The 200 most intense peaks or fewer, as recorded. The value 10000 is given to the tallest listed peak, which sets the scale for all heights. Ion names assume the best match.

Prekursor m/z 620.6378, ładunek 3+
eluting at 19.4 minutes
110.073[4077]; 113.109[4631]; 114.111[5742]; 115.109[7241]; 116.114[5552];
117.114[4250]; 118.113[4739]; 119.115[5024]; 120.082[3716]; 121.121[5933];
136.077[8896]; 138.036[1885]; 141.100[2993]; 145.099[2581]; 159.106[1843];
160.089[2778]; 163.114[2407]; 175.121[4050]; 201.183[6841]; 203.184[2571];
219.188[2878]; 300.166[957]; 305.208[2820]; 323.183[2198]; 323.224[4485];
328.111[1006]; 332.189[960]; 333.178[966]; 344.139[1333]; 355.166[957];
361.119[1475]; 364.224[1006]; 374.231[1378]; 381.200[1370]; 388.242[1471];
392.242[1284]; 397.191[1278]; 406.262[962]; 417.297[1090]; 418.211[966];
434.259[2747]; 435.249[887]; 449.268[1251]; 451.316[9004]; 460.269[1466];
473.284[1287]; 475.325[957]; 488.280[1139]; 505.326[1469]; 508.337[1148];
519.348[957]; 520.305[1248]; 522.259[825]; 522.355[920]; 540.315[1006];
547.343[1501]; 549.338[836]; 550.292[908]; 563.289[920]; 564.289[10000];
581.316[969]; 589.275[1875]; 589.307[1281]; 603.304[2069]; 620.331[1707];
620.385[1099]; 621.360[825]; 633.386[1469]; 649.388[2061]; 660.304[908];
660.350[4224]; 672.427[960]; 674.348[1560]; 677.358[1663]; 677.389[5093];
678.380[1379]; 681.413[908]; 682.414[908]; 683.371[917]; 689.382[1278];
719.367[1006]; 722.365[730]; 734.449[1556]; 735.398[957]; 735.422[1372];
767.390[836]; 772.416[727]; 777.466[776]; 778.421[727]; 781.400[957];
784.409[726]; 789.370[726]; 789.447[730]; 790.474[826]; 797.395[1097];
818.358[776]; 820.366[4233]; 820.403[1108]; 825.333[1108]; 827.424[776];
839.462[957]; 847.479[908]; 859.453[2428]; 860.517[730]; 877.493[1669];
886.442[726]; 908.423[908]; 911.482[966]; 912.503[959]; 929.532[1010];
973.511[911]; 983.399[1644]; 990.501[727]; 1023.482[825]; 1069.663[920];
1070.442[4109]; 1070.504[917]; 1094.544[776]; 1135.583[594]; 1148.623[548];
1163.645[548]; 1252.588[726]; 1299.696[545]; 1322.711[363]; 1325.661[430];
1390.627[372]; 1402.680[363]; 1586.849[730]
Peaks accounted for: 175.12 [y1], 589.31 [y5], 820.37 [y7], 1070.44 [y9], 392.24 [b1], 449.27 [b2], 564.29 [b3], 677.39 [b4], 790.47 [b5], 877.49 [b6], 649.39 [a4], 361.12 [internal C(+57.02)AE], 136.08 [imm. Y], 113.11 [reporter ion], 114.11 [reporter ion], 115.11 [reporter ion], 116.11 [reporter ion], 117.11 [reporter ion], 118.11 [reporter ion], 119.12 [reporter ion], 121.12 [reporter ion]
Putative peptide: (+304.21)-SGDLISYC(+57.02)AEEGVR [firm, 99%]
Elemental formula: C71[13C]7H126N21[15N]O28S | Share of listed intensity explained: 37% | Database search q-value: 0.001 | Observed mass: 1858.892 Da | Residues the ladder does not order: C8-A9, E10-V13

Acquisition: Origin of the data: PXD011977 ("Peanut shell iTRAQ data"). Sample source (organism): Arachis hypogaea. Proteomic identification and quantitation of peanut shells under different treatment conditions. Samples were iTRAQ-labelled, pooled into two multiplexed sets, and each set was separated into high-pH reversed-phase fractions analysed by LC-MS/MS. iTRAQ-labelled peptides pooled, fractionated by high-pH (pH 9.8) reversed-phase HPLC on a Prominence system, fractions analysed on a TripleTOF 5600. The sample: run type: fraction series; material: shell; extract: high-pH reversed-phase peptide fraction; itraq channels: mixed treatment conditions. The peptides come from proteins digested with trypsin. Which instrument? TripleTOF 5600.